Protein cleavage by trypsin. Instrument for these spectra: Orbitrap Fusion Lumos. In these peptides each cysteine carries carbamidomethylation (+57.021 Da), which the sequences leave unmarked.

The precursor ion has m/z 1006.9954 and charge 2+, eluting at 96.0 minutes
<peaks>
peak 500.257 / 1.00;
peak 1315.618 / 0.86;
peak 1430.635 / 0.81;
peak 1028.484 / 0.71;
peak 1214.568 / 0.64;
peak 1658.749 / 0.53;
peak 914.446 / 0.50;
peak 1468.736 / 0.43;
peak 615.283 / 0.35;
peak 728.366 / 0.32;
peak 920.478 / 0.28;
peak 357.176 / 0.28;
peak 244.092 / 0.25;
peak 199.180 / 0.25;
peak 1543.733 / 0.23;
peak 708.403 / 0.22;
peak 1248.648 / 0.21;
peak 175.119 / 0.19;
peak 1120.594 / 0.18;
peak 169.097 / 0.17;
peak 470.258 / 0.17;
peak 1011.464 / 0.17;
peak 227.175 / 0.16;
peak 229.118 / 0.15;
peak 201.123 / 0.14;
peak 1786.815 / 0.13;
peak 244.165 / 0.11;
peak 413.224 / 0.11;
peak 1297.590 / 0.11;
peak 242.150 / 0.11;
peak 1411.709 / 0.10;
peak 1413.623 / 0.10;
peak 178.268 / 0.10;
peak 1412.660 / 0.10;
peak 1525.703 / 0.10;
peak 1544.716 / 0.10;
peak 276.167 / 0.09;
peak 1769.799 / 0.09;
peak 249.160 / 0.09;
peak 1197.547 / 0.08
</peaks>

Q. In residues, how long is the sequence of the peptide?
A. The peptide has 16 residues.

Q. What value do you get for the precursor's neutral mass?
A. 2011.976 Da, the result of (m/z minus 1.00728) times 2.

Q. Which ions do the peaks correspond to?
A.
* 175.119 = y1
* 276.167 = y2
* 413.224 = y3
* 500.257 = y4
* 615.283 = y5
* 728.366 = y6
* 914.446 = y7
* 1028.484 = y8
* 1214.568 = y9
* 1315.618 = y10
* 1430.635 = y11
* 1543.733 = y12
* 1658.749 = y13
* 1786.815 = y14
* 227.175 = b2
* 470.258 = b4
* 1011.464 = y8-NH3
* 1197.547 = y9-NH3
* 1297.590 = y10-H2O
* 1413.623 = y11-NH3
* 1525.703 = y12-H2O
* 1769.799 = y14-NH3
* 199.180 = a2
* 201.123 = internal DL-CO
* 229.118 = internal DL
* 242.150 = internal LQ
* 244.092 = internal QD
* 357.176 = internal LQD

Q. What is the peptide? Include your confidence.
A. ILQDLDTWNWLDSHTR (confidence 0.99)

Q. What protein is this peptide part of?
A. Polycystin domain-containing protein (g.19943, A0A1B6GVF8, Cuerna arida), residues 384 to 399.

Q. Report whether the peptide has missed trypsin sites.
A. None were missed.

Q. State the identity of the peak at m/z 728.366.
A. For m/z 728.366, the assignment is y6: the last 6 residues (LDSHTR), charge 1+.